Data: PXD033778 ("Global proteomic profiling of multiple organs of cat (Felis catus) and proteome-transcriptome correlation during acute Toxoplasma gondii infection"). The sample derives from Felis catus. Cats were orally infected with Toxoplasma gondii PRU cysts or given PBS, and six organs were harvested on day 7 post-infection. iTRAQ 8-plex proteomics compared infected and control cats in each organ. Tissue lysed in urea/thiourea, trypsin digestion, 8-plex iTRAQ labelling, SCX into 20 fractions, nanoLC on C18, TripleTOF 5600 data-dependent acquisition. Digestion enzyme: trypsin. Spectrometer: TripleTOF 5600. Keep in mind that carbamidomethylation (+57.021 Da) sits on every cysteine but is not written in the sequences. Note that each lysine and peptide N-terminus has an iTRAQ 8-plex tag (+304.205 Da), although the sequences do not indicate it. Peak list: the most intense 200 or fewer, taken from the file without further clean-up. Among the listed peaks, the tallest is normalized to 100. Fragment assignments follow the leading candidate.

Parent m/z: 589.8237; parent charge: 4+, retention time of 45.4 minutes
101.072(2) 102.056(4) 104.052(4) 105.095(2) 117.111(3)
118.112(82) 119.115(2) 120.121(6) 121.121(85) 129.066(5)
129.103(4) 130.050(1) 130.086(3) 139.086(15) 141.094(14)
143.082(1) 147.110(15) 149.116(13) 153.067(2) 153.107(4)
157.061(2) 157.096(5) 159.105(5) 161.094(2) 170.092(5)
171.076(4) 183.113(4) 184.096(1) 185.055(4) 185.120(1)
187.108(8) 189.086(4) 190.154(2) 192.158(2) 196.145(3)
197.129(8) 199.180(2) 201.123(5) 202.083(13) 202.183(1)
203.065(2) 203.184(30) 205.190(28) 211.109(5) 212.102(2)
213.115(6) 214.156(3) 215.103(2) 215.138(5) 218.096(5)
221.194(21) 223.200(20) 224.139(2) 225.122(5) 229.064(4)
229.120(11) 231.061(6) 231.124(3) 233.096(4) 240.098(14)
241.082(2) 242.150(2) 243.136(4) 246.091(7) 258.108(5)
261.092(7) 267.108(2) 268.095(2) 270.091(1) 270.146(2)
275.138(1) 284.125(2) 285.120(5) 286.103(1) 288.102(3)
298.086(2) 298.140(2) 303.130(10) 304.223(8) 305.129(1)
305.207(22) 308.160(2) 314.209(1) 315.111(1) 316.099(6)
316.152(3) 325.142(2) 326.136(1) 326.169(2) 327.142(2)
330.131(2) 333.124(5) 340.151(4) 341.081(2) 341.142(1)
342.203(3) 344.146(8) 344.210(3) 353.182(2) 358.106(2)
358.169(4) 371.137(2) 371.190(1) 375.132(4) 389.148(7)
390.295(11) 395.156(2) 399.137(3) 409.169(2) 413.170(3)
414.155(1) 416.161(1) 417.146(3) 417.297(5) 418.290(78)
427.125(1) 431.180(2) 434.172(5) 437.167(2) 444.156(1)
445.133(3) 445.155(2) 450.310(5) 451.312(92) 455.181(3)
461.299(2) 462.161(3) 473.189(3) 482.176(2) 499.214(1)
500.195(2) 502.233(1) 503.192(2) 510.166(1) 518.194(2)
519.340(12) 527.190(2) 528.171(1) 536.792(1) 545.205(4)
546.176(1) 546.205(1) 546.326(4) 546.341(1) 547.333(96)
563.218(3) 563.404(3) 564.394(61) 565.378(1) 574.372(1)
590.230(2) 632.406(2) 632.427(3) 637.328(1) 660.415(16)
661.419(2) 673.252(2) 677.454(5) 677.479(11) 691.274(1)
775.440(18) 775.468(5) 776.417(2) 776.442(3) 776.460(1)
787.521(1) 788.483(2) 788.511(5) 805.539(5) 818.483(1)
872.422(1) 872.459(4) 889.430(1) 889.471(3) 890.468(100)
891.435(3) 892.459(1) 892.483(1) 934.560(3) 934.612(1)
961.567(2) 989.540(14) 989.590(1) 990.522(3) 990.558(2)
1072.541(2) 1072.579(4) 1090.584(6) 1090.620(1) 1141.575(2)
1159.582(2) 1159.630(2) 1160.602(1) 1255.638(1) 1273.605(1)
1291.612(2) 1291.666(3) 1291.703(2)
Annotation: 104.05 -> imm M, 117.11 -> tag reporter, 118.11 -> tag reporter, 119.12 -> tag reporter, 120.12 -> tag reporter, 121.12 -> tag reporter, 171.08 -> int(TS-H2O), 189.09 -> int(TS), 201.12 -> int(VT), 203.07 -> int(DD-CO), 231.06 -> int(DD), 258.11 -> int(EQ), 305.21 -> whole tag, 371.14 -> int(MEQ-H2O), 371.19 -> int(EQI), 389.15 -> int(MEQ), 390.30 -> a1, 418.29 -> b1, 451.31 -> y1, 462.16 -> int(SNME), 519.34 -> a2, 547.33 -> b2, 564.39 -> y2, 632.43 -> a3, 660.42 -> b3, 661.42 -> b3 M+1, 677.48 -> y3, 775.44 -> b4, 776.44 -> b4 M+1, 787.52 -> y4-H2O, 788.51 -> y4-NH3, 805.54 -> y4, 872.46 -> b5-H2O, 890.47 -> b5, 989.54 -> b6, 1072.58 -> b7-H2O, 1090.58 -> b7, 1291.67 -> b9
First choice: LELDDVTSNMEQIIK
Conf.: very high
Other contenders: none
Explained intensity: 57%
Backbone bonds with an ion: 12 of 14
From protein: Myosin-7 (MYH7, A0ABI7YM36)
Taxon: Felis catus
Neutral mass: 2355.266 Da